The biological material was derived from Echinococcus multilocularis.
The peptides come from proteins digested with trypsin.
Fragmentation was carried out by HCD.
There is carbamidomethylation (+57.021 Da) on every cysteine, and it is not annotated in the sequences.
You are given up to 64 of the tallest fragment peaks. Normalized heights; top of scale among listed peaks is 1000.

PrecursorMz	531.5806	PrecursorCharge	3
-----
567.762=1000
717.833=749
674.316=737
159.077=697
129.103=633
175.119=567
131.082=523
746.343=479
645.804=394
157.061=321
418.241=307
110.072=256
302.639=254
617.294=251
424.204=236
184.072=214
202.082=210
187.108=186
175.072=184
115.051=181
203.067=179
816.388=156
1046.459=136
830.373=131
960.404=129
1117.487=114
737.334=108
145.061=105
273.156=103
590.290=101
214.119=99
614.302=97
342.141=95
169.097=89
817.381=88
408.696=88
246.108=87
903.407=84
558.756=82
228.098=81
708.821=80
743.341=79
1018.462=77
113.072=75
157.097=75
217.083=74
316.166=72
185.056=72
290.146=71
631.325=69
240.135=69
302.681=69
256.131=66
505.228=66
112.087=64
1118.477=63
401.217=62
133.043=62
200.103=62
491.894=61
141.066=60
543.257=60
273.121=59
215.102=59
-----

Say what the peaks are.
  175.119 y1
  290.146 y2
  631.325 y5
  316.166 y5++
  424.204 y7++
  567.762 y10++
  645.804 y12++
  674.316 y13++
  717.833 y14++
  159.077 b2
  246.108 b3
  617.294 b8
  273.121 y2-NH3
  543.257 y4-NH3
  614.302 y5-NH3
  743.341 y6-NH3
  830.373 y7-NH3
  1046.459 y9-NH3
  1117.487 y10-NH3
  558.756 y10-H2O++
  708.821 y14-H2O++
  737.334 y15-H2O++
  141.066 b2-H2O
  228.098 b3-H2O
  342.141 b5-H2O
  131.082 a2
  115.051 internal-GG
  129.103 internal-GV-CO
  145.061 internal-GS
  157.097 internal-GV
  184.072 internal-GSG-H2O
  202.082 internal-GSG
  214.119 internal-GGV
  217.083 internal-SE
  112.087 R-NH3 immonium

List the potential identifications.
TGSGGVASESEANRDR
Probability: 0.99

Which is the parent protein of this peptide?
Splicing factor 3a subunit 2 (EmuJ_000414400, A0A068Y433), residues 11 to 26.

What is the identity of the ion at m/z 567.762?
The peak at m/z 567.762 comes from y10++, that is, the last 10 residues (ASESEANRDR), charge 2+.

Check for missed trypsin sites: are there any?
The count is 1, after R14.